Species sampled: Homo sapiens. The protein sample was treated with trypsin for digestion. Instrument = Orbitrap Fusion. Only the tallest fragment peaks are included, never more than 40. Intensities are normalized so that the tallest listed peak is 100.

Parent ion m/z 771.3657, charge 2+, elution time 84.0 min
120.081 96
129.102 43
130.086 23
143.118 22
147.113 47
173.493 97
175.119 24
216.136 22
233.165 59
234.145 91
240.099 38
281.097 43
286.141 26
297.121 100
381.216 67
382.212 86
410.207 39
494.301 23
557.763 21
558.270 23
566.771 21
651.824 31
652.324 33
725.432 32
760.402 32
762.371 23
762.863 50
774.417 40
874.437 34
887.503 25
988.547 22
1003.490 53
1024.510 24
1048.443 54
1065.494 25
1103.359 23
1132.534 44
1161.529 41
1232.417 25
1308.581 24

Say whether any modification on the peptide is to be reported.
Yes, it bears cyclisation to pyroglutamate on the N-terminus.

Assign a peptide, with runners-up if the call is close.
- [Gln->pyro-Glu]-QQGLEENHELFSK | 99%

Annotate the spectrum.
120.081 [immonium F] | 129.102 [y1-H2O] | 130.086 [y1-NH3] | 147.113 [y1] | 216.136 [y2-H2O] | 234.145 [y2] | 240.099 [b2] | 297.121 [b3] | 381.216 [y3] | 382.212 [a4] | 410.207 [b4] | 494.301 [y4] | 557.763 [y9-H2O 2+] | 558.270 [y9-H2O 2+ isotope] | 566.771 [y9 2+] | 651.824 [y11 2+] | 652.324 [y11 2+ isotope] | 760.402 [y6] | 762.371 [p-H2O 2+] | 762.863 [p-NH3 2+] | 874.437 [y7] | 1003.490 [y8] | 1048.443 [b9] | 1132.534 [y9] | 1161.529 [b10] | 1308.581 [b11]

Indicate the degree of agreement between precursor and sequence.
Expected m/z 771.3652; deviation +0.7 ppm.

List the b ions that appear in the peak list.
b2, b3, b4, b9, b10 and b11.

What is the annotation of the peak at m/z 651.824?
Ion y11 2+ is the peak at m/z 651.824: the last 11 residues (GLEENHELFSK), charge 2+.

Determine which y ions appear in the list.
y1, y2, y3, y4, y6, y7, y8, y9 and y11.